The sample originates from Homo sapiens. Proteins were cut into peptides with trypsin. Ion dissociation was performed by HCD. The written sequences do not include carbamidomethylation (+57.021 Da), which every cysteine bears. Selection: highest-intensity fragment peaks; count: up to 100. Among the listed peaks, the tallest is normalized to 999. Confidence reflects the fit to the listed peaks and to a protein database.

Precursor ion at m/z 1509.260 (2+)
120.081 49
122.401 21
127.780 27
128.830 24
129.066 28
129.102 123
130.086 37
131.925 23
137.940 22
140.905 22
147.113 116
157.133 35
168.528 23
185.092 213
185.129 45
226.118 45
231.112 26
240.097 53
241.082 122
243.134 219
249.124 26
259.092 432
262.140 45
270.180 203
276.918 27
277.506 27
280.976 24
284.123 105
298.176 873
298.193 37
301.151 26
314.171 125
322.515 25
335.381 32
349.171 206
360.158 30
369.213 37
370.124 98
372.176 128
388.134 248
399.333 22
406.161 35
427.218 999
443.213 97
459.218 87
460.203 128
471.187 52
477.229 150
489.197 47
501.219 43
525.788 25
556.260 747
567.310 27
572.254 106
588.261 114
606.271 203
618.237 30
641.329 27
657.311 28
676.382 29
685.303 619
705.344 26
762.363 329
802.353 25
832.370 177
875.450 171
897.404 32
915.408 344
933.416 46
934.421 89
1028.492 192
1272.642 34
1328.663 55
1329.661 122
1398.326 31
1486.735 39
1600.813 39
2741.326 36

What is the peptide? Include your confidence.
{"(ac)-AALEEEFTLSSVVLSAGPEGLLGVEQSDK": "99%"}

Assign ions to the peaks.
147.113 y1 +K, 262.140 y2 +D, 349.171 y3 +S, 477.229 y4 +Q, 606.271 y5 +E, 705.344 y6 +V, 762.363 y7 +G, 875.450 y8 +L, 1328.663 y13, 1486.735 y15 +SA, 185.092 b2 +(ac)-AA, 298.176 b3 +L, 427.218 b4 +E, 556.260 b5 +E, 685.303 b6 +E, 832.370 b7 +F, 933.416 b8 +T, 129.102 y1-H2O, 130.086 y1-NH3, 459.218 y4-H2O, 460.203 y4-NH3, 588.261 y5-H2O, 915.408 b8-H2O, 1028.492 b9-H2O, 1600.813 b15-H2O, 270.180 a3, 657.311 a6, 129.066 AG internal, 157.133 AL-CO internal, 185.129 AL internal, 226.118 AGP internal, 231.112 FT-H2O internal, 241.082 EE-H2O internal, 243.134 LE internal, 249.124 FT internal, 259.092 EE internal, 284.123 GPE internal, 314.171 ALE internal, 370.124 EEE-H2O internal, 372.176 LEE internal, 388.134 EEE internal, 406.161 EEF internal, 443.213 ALEE internal, 501.219 LEEE internal, 567.310 PEGLLG internal, 120.081 immonium F

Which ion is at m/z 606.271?
The signal at m/z 606.271 is annotated y5: the last 5 residues (EQSDK), charge 1+.

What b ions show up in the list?
b2, b3, b4, b5, b6, b7 and b8.

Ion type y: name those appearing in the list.
y1, y2, y3, y4, y5, y6, y7, y8, y13 and y15.